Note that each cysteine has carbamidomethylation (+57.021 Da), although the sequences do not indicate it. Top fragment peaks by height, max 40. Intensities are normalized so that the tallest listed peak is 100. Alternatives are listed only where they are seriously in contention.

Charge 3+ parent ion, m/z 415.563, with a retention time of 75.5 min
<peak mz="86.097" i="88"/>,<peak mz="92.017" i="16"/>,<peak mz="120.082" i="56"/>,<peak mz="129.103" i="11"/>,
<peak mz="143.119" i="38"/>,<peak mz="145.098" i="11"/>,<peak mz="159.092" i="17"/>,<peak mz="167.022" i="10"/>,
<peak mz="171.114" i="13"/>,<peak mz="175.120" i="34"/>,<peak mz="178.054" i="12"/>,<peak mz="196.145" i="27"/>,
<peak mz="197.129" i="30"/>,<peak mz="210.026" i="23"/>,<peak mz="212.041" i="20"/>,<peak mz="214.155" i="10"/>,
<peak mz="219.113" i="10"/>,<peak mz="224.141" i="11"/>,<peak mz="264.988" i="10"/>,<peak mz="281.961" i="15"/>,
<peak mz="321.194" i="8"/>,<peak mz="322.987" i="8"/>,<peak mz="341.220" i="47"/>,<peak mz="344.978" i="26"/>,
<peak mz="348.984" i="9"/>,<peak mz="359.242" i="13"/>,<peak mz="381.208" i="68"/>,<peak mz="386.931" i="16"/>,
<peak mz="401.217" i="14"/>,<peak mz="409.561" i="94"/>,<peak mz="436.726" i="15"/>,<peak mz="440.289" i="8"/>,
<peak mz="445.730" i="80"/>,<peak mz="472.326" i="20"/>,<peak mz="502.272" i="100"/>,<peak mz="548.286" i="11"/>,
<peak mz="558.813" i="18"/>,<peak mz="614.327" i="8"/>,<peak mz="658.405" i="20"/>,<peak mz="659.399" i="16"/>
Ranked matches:
  QLLEGRFPER - 0.95
PTMs: none; Backbone bonds with an ion: 7 of 9; Precursor neutral mass: 1243.667 Da; Order not shown by the fragments: G5-R6, P8-E9
Assigned peaks:
<peak mz="86.097" i="88"/> [imm. L/I],<peak mz="92.017" i="16"/> [none],<peak mz="120.082" i="56"/> [imm. F],<peak mz="129.103" i="11"/> [none],
<peak mz="143.119" i="38"/> [none],<peak mz="145.098" i="11"/> [none],<peak mz="159.092" i="17"/> [none],<peak mz="167.022" i="10"/> [none],
<peak mz="171.114" i="13"/> [none],<peak mz="175.120" i="34"/> [y1+],<peak mz="178.054" i="12"/> [none],<peak mz="196.145" i="27"/> [none],
<peak mz="197.129" i="30"/> [none],<peak mz="210.026" i="23"/> [none],<peak mz="212.041" i="20"/> [none],<peak mz="214.155" i="10"/> [a2+],
<peak mz="219.113" i="10"/> [none],<peak mz="224.141" i="11"/> [b2-H2O+],<peak mz="264.988" i="10"/> [none],<peak mz="281.961" i="15"/> [none],
<peak mz="321.194" i="8"/> [none],<peak mz="322.987" i="8"/> [none],<peak mz="341.220" i="47"/> [none],<peak mz="344.978" i="26"/> [none],
<peak mz="348.984" i="9"/> [none],<peak mz="359.242" i="13"/> [none],<peak mz="381.208" i="68"/> [y6++],<peak mz="386.931" i="16"/> [none],
<peak mz="401.217" i="14"/> [y3+],<peak mz="409.561" i="94"/> [precursor-H2O+++],<peak mz="436.726" i="15"/> [y7-H2O++],<peak mz="440.289" i="8"/> [none],
<peak mz="445.730" i="80"/> [y7++],<peak mz="472.326" i="20"/> [none],<peak mz="502.272" i="100"/> [y8++],<peak mz="548.286" i="11"/> [y4+],
<peak mz="558.813" i="18"/> [y9++],<peak mz="614.327" i="8"/> [none],<peak mz="658.405" i="20"/> [none],<peak mz="659.399" i="16"/> [none]

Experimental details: The digest was prepared with trypsin. For these measurements the instrument was Q Exactive.